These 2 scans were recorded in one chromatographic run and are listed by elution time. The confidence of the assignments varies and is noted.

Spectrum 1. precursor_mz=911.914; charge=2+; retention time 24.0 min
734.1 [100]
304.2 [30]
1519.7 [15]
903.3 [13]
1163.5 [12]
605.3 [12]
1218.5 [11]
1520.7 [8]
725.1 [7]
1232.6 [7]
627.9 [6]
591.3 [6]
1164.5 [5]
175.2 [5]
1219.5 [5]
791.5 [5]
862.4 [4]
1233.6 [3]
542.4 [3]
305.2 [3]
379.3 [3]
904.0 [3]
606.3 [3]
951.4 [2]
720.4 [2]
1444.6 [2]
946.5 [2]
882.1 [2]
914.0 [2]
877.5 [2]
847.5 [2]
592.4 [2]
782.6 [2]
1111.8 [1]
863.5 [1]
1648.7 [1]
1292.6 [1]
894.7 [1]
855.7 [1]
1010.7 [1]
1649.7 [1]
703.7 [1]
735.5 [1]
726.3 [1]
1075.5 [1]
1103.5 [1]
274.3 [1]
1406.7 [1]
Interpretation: IKDPDASKPEDWDER plus a sodium ion in place of a proton (+21.982 Da), site not determined (confidence 0.90)
Interpreted peaks:
  175.2 y1
  304.2 y2
  379.3 b3
  591.3 b5
  592.4 b5 iso1
  605.3 y4
  606.3 y4 iso1
  720.4 y5
  791.5 y13^2
  877.5 b8
  903.3 precursor-H2O^2
  946.5 y7
  1218.5 b11
  1219.5 b11 iso1
  1232.6 y10
  1233.6 y10 iso1
  1444.6 y12
  1519.7 b13
  1520.7 b13 iso1
  1648.7 b14
  1649.7 b14 iso1

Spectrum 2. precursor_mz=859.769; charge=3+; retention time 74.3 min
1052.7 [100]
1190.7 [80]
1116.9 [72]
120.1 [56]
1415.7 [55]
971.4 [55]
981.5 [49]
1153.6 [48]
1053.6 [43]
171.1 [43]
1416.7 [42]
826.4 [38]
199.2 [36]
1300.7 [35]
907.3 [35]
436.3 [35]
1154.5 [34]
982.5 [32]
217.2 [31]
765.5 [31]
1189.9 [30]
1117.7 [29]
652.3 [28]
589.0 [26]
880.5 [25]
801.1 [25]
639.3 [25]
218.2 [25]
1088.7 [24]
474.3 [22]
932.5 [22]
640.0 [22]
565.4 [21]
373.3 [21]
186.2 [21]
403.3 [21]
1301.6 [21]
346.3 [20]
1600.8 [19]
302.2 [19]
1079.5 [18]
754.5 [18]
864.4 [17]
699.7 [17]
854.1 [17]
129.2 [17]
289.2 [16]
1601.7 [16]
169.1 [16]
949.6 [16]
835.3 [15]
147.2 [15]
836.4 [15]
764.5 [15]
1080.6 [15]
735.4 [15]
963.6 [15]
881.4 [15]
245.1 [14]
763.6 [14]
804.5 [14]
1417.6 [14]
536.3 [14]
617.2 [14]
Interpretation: TPFGAYGGLLK(cam)DFTATDLSEFAAK (confidence 0.75); alternatively anything else (confidence 0.25)
Interpreted peaks:
  120.1 Imm-F
  129.2 y1-H2O
  147.2 y1
  171.1 a2
  199.2 b2
  218.2 y2
  289.2 y3
  346.3 b3
  403.3 b4
  436.3 y4
  474.3 b5
  565.4 y5
  639.3 b12^2
  652.3 y6
  754.5 b14-H2O^2
  763.6 b14^2
  765.5 y7
  801.1 y14^2
  826.4 y23^3
  854.1 precursor-H2O^3
  864.4 b9
  880.5 y8
  881.4 y8 iso1
  907.3 b17^2
  949.6 a10
  963.6 b18^2 or y9-H2O
  971.4 y18^2
  981.5 y9
  982.5 y9 iso1
  1052.7 y19^2 or y10
  1079.5 y20-NH3^2 or y20-H2O^2
  1116.9 y21^2
  1153.6 y11
  1154.5 y11 iso1
  1300.7 y12
  1301.6 y12 iso1
  1415.7 y13
  1416.7 y13 iso1
  1600.8 y14
  1601.7 y14 iso1

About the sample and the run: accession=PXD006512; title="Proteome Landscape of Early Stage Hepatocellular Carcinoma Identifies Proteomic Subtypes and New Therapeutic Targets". Derived from Homo sapiens. Protease used: trypsin. Measured on Orbitrap Fusion (HCD). Fragment m/z values are accurate only to about 0.5.